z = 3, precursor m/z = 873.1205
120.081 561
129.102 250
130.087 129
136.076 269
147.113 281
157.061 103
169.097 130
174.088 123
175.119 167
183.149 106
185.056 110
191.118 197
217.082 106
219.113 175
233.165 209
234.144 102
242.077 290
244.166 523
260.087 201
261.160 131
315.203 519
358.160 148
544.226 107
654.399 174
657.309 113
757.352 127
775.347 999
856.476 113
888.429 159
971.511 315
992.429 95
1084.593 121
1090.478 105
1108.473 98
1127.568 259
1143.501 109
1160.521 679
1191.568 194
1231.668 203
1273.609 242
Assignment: AFEEADKNSPAIIFIDELDAIAPK (prob. 0.90)
Theoretical neutral mass: 2616.3323 Da
Error: +2.8 ppm
Assignments: [(120.08, "imm(F)"), (129.10, "y1-H2O+"), (130.09, "y1-NH3+"), (147.11, "y1+"), (169.10, "internal PA"), (191.12, "a2+"), (219.11, "b2+"), (233.17, "internal IF-CO"), (244.17, "y2+"), (261.16, "internal IF"), (315.20, "y3+"), (358.16, "internal IDE"), (856.48, "y8+"), (971.51, "y9+"), (992.43, "b9+"), (1084.59, "y10+"), (1143.50, "b11-NH3+"), (1160.52, "b11+"), (1231.67, "y11+"), (1273.61, "b12+")]

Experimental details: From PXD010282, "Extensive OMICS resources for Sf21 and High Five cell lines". The study covers Spodoptera frugiperda and Trichoplusia ni. Recorded for this sample: strain: Sf21; material: cells; extract: tryptic peptides, high pH reversed-phase prefractionated; method: MaxQuant Andromeda peak list, HCD FTMS. Protein digestion was performed with trypsin. The software merged each recognised isotope cluster into one peak at charge 1.